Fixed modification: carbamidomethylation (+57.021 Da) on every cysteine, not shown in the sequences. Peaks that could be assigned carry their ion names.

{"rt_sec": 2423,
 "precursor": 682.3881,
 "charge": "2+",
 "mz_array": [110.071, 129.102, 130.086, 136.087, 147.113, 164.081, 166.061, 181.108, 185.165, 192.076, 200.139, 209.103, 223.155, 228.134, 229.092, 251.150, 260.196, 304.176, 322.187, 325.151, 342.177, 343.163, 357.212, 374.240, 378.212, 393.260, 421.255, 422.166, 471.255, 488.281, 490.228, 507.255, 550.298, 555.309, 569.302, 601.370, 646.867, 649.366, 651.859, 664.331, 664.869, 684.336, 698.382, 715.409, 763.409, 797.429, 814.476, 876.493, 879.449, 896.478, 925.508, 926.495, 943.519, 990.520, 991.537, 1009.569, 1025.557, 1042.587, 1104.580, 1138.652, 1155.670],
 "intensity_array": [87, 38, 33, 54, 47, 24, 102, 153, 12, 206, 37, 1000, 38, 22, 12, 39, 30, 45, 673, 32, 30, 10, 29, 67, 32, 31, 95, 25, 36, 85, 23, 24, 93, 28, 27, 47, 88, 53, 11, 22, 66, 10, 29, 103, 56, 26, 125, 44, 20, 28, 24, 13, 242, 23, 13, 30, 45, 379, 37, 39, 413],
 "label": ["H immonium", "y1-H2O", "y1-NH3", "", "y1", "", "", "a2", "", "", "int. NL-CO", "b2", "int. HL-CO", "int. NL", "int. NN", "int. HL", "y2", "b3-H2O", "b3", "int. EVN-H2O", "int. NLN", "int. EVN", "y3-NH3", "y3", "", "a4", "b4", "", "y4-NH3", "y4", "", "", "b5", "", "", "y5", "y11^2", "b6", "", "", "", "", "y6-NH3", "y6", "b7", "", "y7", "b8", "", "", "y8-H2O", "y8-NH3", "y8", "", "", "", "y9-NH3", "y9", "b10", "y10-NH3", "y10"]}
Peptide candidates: {"AHLVEVNLNNIK": 0.99}
Monoisotopic mass: 1362.7619 Da
Protein match: Tropomodulin-3 (TMOD3, Q9NYL9)
Protein positions: 198-209
Taxon: Homo sapiens
Neutral mass: 1362.762 Da
Order not fixed by the main ion series: none

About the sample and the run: The sample was prepared from Homo sapiens. Fragmentation: HCD.